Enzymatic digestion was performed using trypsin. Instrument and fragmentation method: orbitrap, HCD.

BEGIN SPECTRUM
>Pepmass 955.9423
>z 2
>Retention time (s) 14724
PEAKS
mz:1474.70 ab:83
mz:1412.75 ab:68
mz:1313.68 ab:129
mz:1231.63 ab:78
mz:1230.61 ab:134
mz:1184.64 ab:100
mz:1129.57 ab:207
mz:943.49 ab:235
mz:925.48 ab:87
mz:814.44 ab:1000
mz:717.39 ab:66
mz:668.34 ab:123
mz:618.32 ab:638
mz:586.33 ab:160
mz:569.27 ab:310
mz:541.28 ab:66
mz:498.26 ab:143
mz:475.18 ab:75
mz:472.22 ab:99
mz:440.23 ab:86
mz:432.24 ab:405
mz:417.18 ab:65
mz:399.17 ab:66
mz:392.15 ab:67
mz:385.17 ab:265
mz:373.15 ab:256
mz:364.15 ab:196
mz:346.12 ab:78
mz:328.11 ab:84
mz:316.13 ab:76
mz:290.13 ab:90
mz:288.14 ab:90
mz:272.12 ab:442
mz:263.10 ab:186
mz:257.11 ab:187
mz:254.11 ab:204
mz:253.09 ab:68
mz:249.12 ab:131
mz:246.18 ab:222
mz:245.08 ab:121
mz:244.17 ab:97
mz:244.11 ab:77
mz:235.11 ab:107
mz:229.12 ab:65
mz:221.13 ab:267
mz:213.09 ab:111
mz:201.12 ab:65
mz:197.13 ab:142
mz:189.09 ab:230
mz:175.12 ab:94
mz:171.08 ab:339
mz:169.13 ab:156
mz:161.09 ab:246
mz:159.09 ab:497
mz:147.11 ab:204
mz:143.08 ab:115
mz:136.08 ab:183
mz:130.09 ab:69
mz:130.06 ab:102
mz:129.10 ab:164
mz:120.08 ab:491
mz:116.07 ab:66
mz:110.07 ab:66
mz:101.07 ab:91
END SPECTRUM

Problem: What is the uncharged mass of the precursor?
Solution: In daltons, 1909.870, from (m/z − 1.00728) × 2.

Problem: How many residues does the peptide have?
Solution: A total of 16 residues.

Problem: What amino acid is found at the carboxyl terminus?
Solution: K (lysine).

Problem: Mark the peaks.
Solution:
147.11 y1 +K
246.18 y2 +V
432.24 y4 +GE
618.32 y5 +W
717.39 y6 +V
814.44 y7 +P
943.49 y8 +E
1129.57 y9 +W
1230.61 y10 +T
189.09 b2 +TS
290.13 b3 +T
129.10 y1-H2O
130.09 y1-NH3
925.48 y8-H2O
171.08 b2-H2O
272.12 b3-H2O
161.09 a2
169.13 PV-CO internal
197.13 PV internal
201.12 EV-CO internal
221.13 TF-CO internal
229.12 EV internal
235.11 FD-CO internal
244.11 WG internal
245.08 DE internal
249.12 TF internal
263.10 FD internal
288.14 TW internal
316.13 WE internal
364.15 TFD internal
373.15 WGE internal
392.15 FDE internal
440.23 PVWG internal
472.22 VWGE internal
569.27 PVWGE internal
668.34 PVWGEV internal
120.08 F immonium
159.09 W immonium

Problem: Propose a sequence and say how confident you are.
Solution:
#1 TSTFDETWEPVWGEVK (firm, 99%)

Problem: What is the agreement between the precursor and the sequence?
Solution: Theory gives m/z 955.9440; the error is then -1.8 ppm.

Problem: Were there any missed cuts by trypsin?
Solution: None present.

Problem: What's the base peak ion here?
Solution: The ion observed at m/z 814.44 is y7. It represents the last 7 residues (PVWGEVK), charge 1+.